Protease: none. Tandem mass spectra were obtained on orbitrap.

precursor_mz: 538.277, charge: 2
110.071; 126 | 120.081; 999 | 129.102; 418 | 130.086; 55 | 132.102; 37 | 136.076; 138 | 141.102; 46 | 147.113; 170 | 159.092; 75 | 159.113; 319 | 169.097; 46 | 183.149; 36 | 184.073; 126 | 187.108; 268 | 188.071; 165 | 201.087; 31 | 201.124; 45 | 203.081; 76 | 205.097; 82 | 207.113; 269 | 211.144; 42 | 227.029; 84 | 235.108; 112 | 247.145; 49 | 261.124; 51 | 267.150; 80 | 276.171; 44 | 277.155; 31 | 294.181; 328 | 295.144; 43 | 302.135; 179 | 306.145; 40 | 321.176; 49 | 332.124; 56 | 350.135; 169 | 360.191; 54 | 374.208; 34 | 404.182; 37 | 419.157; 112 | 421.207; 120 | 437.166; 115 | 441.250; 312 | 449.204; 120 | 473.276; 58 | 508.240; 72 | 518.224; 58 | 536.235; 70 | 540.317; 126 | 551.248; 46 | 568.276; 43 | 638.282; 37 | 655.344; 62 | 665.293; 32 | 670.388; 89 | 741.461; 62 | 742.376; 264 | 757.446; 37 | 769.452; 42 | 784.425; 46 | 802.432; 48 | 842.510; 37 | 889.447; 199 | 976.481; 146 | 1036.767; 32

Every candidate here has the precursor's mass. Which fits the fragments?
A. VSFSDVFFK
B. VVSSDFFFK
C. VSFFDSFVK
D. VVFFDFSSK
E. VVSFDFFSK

A fits best. Matching b and y ions: 11 for A, 4 for B, 5 for C, 3 for D and 2 for E.

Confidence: 99%
Peak labels:
immonium F 120.081
y1-H2O 129.102
y1-NH3 130.086
y1 147.113
a2 159.113
b2-H2O 169.097
b2 187.108
int(SF-CO) 207.113
int(SF) 235.108
int(VF) 247.145
int(FF-CO) 267.150
y2-H2O 276.171
y2-NH3 277.155
y2 294.181
int(FF) 295.144
int(SDV) 302.135
int(FSD-H2O) 332.124
int(FSD) 350.135
b4 421.207
int(SFSD) 437.166
y3 441.250
int(FSDV) 449.204
a5 508.240
b5-H2O 518.224
b5 536.235
y4 540.317
y5 655.344
y6 742.376
y7 889.447
y8 976.481